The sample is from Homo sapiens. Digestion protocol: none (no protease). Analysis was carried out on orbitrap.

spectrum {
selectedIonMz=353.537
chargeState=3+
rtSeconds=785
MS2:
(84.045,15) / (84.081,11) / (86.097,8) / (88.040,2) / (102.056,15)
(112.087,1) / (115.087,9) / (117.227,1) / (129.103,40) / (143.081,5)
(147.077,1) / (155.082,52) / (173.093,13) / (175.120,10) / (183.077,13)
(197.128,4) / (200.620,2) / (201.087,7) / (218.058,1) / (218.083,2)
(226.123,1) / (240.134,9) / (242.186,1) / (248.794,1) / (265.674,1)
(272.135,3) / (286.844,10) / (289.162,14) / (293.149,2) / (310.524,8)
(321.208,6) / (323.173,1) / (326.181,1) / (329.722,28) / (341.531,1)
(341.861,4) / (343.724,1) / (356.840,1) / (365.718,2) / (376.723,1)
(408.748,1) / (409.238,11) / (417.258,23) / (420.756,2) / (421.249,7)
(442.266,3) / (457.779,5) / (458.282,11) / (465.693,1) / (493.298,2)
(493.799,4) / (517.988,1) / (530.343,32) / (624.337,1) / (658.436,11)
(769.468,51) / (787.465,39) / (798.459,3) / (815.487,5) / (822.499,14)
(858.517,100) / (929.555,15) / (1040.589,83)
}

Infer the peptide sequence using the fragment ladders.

The precursor is at m/z 353.537, its charge is 3+, and its neutral mass is 1057.589 Da.

y series, C-terminal end first, starting from the mass of water plus a proton (19.018):
y1 175.120: +156.102 = R
y2 289.162: +114.042 = N
y3 417.258: +128.096 = K
y4 530.343: +113.085 = L/I
y5 658.436: +128.093 = K
y7 858.517: +200.081 = tentatively A + E, or C + P, order unknown
y8 929.555: +71.038 = A
Delta (MH+ - last y): 129.04 = E

Partial sequence: EA(200.081 Da)KLKNR. Leu and Ile weigh the same, so both are written L.

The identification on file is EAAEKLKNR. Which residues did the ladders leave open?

200.081 Da is AE, whose residues add up to 200.080.
Total: 1057.588 Da calculated, 1057.589 Da from the precursor.

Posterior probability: 0.99
Peak assignments:
84.05: E-18 immonium
84.08: K-17 immonium
86.10: L/I immonium
102.06: a1
112.09: R-17 immonium
115.09: internal-AA-28
143.08: internal-AA
173.09: a2
175.12: y1
183.08: b2-18
200.62: y3-17(2+)
201.09: b2
242.19: internal-KL
265.67: y4(2+)
272.14: y2-17
286.84: y7(3+)
289.16: y2
310.52: y8(3+)
321.21: y5-17(2+)
329.72: y5(2+)
376.72: b7-18(2+)
417.26: y3
420.76: y7-18(2+)
421.25: y7-17(2+)
442.27: internal-AEKL
530.34: y4
624.34: b6-18
658.44: y5
769.47: y6-18
858.52: y7
929.56: y8